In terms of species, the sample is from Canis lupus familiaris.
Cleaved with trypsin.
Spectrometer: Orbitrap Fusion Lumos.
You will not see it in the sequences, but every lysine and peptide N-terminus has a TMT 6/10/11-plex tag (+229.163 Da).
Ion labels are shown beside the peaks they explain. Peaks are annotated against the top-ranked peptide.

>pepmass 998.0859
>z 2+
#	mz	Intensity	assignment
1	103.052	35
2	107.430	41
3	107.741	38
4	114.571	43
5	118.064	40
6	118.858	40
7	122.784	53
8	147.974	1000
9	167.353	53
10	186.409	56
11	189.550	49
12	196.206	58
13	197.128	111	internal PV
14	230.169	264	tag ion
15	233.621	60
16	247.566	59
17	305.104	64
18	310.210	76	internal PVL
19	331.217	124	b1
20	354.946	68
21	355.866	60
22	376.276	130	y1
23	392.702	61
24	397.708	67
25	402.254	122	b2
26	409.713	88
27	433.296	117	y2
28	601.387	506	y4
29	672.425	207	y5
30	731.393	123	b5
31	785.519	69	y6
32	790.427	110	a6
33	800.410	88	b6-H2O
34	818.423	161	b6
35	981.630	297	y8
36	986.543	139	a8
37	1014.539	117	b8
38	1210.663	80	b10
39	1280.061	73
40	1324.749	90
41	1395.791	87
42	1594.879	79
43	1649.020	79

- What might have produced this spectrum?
  TAQSNSPVPVLAPAGK (almost certain, 99%)